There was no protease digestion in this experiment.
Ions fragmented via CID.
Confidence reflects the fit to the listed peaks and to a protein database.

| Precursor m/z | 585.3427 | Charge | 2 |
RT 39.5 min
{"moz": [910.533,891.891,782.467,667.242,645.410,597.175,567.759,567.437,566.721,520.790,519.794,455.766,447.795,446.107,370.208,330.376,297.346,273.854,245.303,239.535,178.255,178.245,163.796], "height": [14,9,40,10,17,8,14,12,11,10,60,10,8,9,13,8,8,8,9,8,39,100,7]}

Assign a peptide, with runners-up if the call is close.
RYLIVHQQI
Posterior probability: 98%

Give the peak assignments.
{"645.410": "b_5", "782.467": "b_6", "910.533": "b_7", "455.766": "b_7 2+", "519.794": "b_8 2+", "370.208": "y_3-H2O"}

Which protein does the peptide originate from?
Zinc finger protein 432 (ZNF432, O94892), residues 554 to 562.

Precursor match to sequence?
The expected m/z is 585.3431, making the error -0.7 ppm.

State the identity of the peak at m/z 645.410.
What appears at m/z 645.410 is b_5, namely the first 5 residues (RYLIV), charge 1+.

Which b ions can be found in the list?
b5, b6, b7 and b8.